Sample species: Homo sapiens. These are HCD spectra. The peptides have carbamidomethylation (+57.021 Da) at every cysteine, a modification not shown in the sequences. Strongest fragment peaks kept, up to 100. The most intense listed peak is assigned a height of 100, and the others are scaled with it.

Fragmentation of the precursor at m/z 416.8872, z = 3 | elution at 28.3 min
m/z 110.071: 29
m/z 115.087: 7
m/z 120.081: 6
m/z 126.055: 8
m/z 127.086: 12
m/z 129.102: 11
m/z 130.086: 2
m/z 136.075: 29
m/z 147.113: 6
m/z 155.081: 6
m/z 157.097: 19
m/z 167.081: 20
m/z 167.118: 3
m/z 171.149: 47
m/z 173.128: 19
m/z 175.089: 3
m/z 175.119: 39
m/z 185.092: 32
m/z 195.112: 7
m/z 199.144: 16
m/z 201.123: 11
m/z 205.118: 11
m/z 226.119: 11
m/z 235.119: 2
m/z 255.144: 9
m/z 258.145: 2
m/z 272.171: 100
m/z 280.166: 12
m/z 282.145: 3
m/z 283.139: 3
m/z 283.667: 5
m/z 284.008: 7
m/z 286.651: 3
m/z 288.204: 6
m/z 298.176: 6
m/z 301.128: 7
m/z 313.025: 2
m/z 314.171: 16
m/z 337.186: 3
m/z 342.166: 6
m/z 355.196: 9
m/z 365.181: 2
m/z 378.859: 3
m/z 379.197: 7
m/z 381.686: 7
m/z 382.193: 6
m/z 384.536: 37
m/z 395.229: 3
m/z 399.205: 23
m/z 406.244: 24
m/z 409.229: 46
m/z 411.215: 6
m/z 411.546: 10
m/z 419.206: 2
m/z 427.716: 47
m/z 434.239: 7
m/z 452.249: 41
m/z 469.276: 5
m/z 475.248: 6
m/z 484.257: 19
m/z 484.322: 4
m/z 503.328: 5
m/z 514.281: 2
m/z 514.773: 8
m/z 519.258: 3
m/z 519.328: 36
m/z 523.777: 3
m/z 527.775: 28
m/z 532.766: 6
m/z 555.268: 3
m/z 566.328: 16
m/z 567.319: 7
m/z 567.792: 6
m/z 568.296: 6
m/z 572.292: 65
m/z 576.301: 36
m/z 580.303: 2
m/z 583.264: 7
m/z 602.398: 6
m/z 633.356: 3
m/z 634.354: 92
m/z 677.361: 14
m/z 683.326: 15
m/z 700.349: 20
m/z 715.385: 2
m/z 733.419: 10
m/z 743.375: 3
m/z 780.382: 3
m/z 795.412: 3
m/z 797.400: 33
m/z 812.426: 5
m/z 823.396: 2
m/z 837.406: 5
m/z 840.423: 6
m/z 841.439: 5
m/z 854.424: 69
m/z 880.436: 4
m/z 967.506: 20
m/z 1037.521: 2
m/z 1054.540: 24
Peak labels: y1 175.12, y2 272.17, y3 409.23, y3^2 205.12, y4 572.29, y4^2 286.65, y5 700.35, y6 797.40, y6^2 399.21, y7 854.42, y7^2 427.72, y8 967.51, y8^2 484.26, y9 1054.54, y9^2 527.78, y10^2 576.30, y10^3 384.54, b2 195.11, b3 282.15, b4 395.23, b5 452.25, b7 677.36, b8 840.42, y2-17 255.14, y4-17 555.27, y5-17 683.33, y5-17^2 342.17, y6-17 780.38, y7-17 837.41, y7-17^2 419.21, y9-17 1037.52, y9-17^2 519.26, y10-17^2 567.79, b5-18 434.24, b8-17 823.40, a2 167.12, a8 812.43, precursor-17^3 411.22, internal-GP-28 127.09, internal-GP 155.08, internal-PS-28 157.10, internal-PS-18 167.08, internal-SL-28 173.13, internal-PS 185.09, internal-SL 201.12, internal-PQ 226.12, internal-HP 235.12, internal-SLG 258.15, internal-PSL-18 280.17, internal-GPQ 283.14, internal-PSL 298.18, internal-YH 301.13, internal-PSLG 355.20, internal-PSLGPQ 580.30, imm(H) 110.07, imm(Y) 136.08, y10-17^2 M+1 568.30
Best hit: PPSLGPQYHPR, probability 0.99
Calculated monoisotopic mass: 1247.6411 Da; Cleavages seen: 10 of 10; Protein: T-cell differentiation antigen CD6 (CD6, P30203); Location: 549-559